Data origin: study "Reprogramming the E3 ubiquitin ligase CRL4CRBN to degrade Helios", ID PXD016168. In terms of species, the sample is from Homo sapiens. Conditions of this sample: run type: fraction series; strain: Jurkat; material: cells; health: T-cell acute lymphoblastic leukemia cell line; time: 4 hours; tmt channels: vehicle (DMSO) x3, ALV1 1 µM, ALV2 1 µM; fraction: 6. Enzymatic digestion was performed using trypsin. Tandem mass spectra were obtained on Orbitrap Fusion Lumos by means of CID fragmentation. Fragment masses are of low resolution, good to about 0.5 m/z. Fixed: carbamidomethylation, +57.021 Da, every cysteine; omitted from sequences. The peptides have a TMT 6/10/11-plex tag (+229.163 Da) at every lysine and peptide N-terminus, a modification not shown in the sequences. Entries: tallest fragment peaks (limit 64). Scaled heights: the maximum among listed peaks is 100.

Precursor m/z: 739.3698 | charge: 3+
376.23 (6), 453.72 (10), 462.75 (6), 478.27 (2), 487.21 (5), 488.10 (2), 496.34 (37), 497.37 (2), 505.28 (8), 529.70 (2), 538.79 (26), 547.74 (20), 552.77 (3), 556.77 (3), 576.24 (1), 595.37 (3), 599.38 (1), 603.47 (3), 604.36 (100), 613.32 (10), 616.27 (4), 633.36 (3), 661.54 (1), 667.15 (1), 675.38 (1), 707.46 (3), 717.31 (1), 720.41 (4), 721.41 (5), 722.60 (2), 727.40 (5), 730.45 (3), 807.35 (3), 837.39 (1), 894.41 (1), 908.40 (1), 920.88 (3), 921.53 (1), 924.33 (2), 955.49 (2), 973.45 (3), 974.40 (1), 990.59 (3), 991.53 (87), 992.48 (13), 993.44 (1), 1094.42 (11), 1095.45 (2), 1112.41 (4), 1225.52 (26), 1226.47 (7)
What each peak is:
376.23	y(1)
505.28	y(2)
633.36	y(3)
720.41	y(4)
807.35	y(5)
894.41	y(6)
991.53	y(7)
496.34	y(7)++
552.77	y(8)++
603.47	y(9)++
576.24	b(3)
837.39	b(5)
924.33	b(6)
1112.41	b(8)
556.77	b(8)++
1225.52	b(9)
613.32	b(9)++
920.88	b(15)++
616.27	y(3)-NH3
973.45	y(7)-H2O
1094.42	b(8)-H2O
547.74	b(8)-H2O++
604.36	b(9)-H2O++
974.40	y(7)-H2O isotope
992.48	y(7) isotope
1226.47	b(9) isotope
First choice: MSQCTSSTIPSSSQEK (99%)
Modified residues: only the fixed ones
Formula: C84[13C]8H156N22[15N]2O34S2
Matched intensity: 80%
Backbone bonds with an ion: 12 of 15
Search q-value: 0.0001
Source protein: Nuclear receptor coactivator 3 (NCOA3, Q9Y6Q9)
Protein positions: 766-781